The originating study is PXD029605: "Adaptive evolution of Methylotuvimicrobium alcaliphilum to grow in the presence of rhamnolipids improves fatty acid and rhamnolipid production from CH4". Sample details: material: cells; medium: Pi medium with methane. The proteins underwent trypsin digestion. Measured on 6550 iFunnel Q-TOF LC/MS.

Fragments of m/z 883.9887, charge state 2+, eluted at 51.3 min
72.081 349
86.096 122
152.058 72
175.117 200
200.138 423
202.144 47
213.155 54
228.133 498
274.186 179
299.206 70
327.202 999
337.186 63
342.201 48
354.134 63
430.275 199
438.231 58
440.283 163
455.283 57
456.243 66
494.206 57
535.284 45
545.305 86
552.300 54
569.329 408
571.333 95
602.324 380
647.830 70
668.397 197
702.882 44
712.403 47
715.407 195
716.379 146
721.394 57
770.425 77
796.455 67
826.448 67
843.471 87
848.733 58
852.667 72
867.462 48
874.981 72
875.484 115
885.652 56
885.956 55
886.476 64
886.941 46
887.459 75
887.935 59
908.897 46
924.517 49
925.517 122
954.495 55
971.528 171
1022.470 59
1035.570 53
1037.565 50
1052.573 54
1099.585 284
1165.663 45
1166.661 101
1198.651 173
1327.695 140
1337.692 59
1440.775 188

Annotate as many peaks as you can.
V immonium at 72.081 | L/I immonium at 86.096 | y1 at 175.117 | a2 at 200.138 | b2 at 228.133 | y2 at 274.186 | a3 at 299.206 | b3 at 327.202 | internal-VLE at 342.201 | y4 at 430.275 | b4 at 440.283 | internal-LVLE at 455.283 | y5 at 545.305 | b5-NH3 at 552.300 | b5 at 569.329 | y6 at 602.324 | b6 at 668.397 | y7 at 715.407 | y14^2 at 770.425 | b7 at 796.455 | y8-NH3 at 826.448 | y8 at 843.471 | precursor-H2O^2 at 874.981 | precursor-NH3^2 at 875.484 | b8 at 924.517 | y9-NH3 at 954.495 | y9 at 971.528 | b9 at 1052.573 | y10 at 1099.585 | b10 at 1165.663 | y11 at 1198.651 | y12 at 1327.695 | b12 at 1337.692 | y13 at 1440.775

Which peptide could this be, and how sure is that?
NLVLEVQQQLGDGVVR
Assignment confidence: confident, 99%
Alternatives: none

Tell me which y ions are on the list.
y1, y2, y4, y5, y6, y7, y8, y9, y10, y11, y12, y13 and y14.

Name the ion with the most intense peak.
m/z 327.202: b3, the first 3 residues (NLV), charge 1+.

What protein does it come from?
ATP synthase subunit beta (atpD, G4SWW9), residues 36 to 51.